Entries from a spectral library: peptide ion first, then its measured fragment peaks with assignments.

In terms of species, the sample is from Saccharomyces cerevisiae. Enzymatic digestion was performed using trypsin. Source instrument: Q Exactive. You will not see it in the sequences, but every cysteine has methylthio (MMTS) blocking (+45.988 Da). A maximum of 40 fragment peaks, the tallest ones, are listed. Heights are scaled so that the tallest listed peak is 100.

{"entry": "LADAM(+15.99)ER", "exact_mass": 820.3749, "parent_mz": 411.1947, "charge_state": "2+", "mzs": [70.066, 72.081, 84.081, 86.097, 104.054, 110.072, 129.103, 130.087, 147.112, 157.134, 175.120, 185.128, 297.110, 327.079, 369.126, 458.234, 522.238, 573.262, 637.259, 644.300, 708.301], "intensities": [9, 29, 24, 100, 6, 15, 27, 6, 5, 23, 14, 4, 4, 24, 47, 7, 7, 20, 16, 14, 8], "label": ["", "", "", "L/I immonium", "M immonium", "", "", "", "", "a(2)+", "y(1)+", "b(2)+", "", "", "", "", "y(4)+", "y(5)-CH4SO+", "y(5)+", "y(6)-CH4SO+", "y(6)+"]}
Match confidence: high

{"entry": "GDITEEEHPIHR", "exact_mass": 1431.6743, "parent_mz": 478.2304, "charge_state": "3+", "mzs": [110.071, 127.050, 129.102, 130.065, 130.086, 131.118, 136.076, 143.118, 145.060, 147.113, 173.055, 175.118, 201.123, 203.102, 215.138, 218.149, 225.123, 231.097, 231.123, 232.139, 242.149, 251.099, 312.177, 349.189, 365.144, 370.687, 507.182, 522.313, 523.753, 574.275, 598.245, 626.237, 643.315, 659.368, 712.308, 713.328, 740.359, 788.411, 841.349, 917.458], "intensities": [36, 16, 39, 15, 10, 18, 20, 8, 8, 14, 12, 34, 9, 12, 14, 8, 8, 17, 14, 7, 9, 11, 10, 9, 11, 26, 7, 100, 10, 27, 9, 9, 17, 22, 8, 32, 9, 7, 16, 14], "label": ["H immonium", "", "", "", "", "", "", "", "a(2)+", "", "b(2)+", "y(1)+", "", "internal TE-CO", "internal IT", "", "", "internal TE", "", "", "", "", "y(2)+", "", "", "", "", "y(4)+", "y(8)++", "y(9)++", "", "", "", "y(5)+", "", "", "", "y(6)+", "", "y(7)+"]}
Match confidence: high

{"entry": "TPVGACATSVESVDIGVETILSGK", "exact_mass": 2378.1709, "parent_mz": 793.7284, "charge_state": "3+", "mzs": [181.059, 187.107, 187.143, 199.071, 201.122, 204.133, 215.137, 229.118, 286.138, 291.165, 298.138, 302.133, 399.666, 404.248, 408.669, 426.233, 458.207, 482.259, 517.334, 566.241, 618.377, 628.256, 646.261, 747.304, 747.422, 798.321, 816.335, 834.342, 846.489, 885.492, 903.510, 915.397, 926.351, 933.409, 1016.594, 1062.448, 1131.446, 1131.623, 1363.572, 1364.597], "intensities": [8, 16, 20, 12, 15, 11, 14, 13, 10, 37, 12, 19, 17, 32, 8, 8, 10, 9, 15, 8, 23, 8, 13, 13, 27, 13, 32, 16, 23, 8, 100, 21, 8, 18, 25, 18, 14, 27, 24, 15], "label": ["", "y(2)-NH3+", "internal TI-CO", "", "internal LS", "y(2)+", "internal TI", "internal VE", "internal DIG", "y(3)+", "", "internal SVD", "", "y(4)+", "", "b(5)+", "", "", "y(5)+", "", "y(6)+", "b(7)-H2O+", "b(7)+", "b(8)+", "y(7)+", "", "b(9)-H2O+", "b(9)+", "y(8)+", "y(9)-H2O+", "y(9)+", "b(10)-H2O+", "", "b(10)+", "y(10)+", "b(11)+", "", "y(11)+", "b(14)+", ""]}
Match confidence: high

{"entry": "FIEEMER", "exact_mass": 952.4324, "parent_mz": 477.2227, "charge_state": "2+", "mzs": [70.066, 72.081, 84.045, 84.081, 86.097, 91.054, 102.055, 110.071, 120.072, 120.080, 129.102, 130.086, 136.065, 136.075, 147.043, 147.112, 175.118, 181.096, 185.164, 197.128, 200.139, 218.149, 229.117, 233.164, 258.075, 261.159, 275.101, 292.128, 333.176, 432.244, 435.202, 547.272, 564.239, 660.362, 661.357, 675.275, 693.284, 771.394, 772.385, 806.370], "intensities": [20, 20, 3, 21, 63, 3, 3, 9, 3, 54, 23, 8, 3, 100, 7, 13, 15, 28, 8, 3, 3, 25, 3, 34, 3, 8, 6, 14, 11, 8, 4, 3, 8, 11, 22, 7, 41, 3, 7, 6], "label": ["", "", "E-H2O immonium", "", "L/I immonium", "", "E immonium", "", "", "F immonium", "", "", "", "", "", "", "y(1)+", "", "", "", "", "", "", "a(2)+", "", "b(2)+", "", "", "", "", "y(3)+", "", "y(4)+", "", "", "y(5)-H2O+", "y(5)+", "", "", "y(6)+"]}
Match confidence: high

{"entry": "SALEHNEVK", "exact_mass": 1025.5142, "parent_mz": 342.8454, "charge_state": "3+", "mzs": [72.081, 84.045, 84.081, 86.097, 87.055, 105.033, 110.071, 120.080, 129.102, 130.086, 131.081, 147.112, 157.133, 159.076, 163.075, 175.118, 185.128, 215.138, 243.132, 244.091, 246.180, 249.097, 252.108, 267.108, 313.665, 329.192, 363.140, 369.181, 380.190, 381.150, 434.729, 442.276, 480.219, 489.265, 492.182, 510.191, 623.277, 626.322, 694.319, 755.366], "intensities": [22, 8, 32, 74, 18, 7, 21, 6, 32, 20, 100, 32, 23, 21, 33, 11, 7, 20, 7, 8, 19, 5, 7, 6, 13, 6, 8, 10, 5, 12, 8, 5, 7, 13, 9, 6, 10, 23, 6, 14], "label": ["V immonium", "E-H2O immonium", "K-NH3 immonium", "L/I immonium", "N immonium", "", "H immonium", "", "y(1)-H2O+", "y(1)-NH3+", "a(2)+", "y(1)+", "internal AL-CO", "b(2)+", "", "", "internal AL", "internal LE-CO", "internal LE", "internal NE", "y(2)+", "internal EH-H2O", "internal HN", "internal EH", "y(5)++", "", "internal EHN-H2O", "y(6)-H2O++", "internal LEH", "internal EHN", "y(7)++", "", "internal HNEV", "y(4)+", "", "internal EHNE", "", "y(5)+", "", "y(6)+"]}
Match confidence: high